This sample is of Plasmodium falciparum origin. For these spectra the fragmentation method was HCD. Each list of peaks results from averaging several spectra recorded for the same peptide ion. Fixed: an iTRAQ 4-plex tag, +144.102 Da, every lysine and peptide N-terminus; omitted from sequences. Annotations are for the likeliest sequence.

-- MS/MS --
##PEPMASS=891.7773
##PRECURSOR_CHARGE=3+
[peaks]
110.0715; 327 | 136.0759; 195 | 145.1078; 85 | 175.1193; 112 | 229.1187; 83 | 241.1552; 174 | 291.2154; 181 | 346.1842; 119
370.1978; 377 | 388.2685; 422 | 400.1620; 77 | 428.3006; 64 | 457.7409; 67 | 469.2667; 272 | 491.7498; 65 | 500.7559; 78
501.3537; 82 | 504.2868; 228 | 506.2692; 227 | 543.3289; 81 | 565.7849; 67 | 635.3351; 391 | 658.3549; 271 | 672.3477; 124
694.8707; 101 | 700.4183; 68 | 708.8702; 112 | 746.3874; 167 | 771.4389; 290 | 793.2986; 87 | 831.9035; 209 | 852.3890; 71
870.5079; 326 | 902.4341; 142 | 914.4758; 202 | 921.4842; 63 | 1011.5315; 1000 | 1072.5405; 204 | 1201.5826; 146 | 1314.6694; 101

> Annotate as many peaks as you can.
imm. H 110.0715
whole tag 145.1078
y1 175.1193
int(ID) 229.1187
int(TLM) 346.1842
int(HFD) 400.1620
b3 428.3006
y8 2+ 457.7409
b8 2+ 504.2868
y9 2+ 506.2692
b4 543.3289
b10 2+ 635.3351
b5 658.3549
b11 2+ 708.8702
y6 746.3874
b6 771.4389
b13 2+ 831.9035
b7 870.5079
y8 914.4758
y9 1011.5315

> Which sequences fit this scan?
1) LGIDDLVHFDFMDPPAPETLMR | 0.99

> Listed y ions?
y1, y6, y8 and y9.

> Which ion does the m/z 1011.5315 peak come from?
The identity of the m/z 1011.5315 peak is y9: the last 9 residues (PPAPETLMR), charge 1+.

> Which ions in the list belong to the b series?
b3, b4, b5, b6, b7, b8, b10, b11 and b13.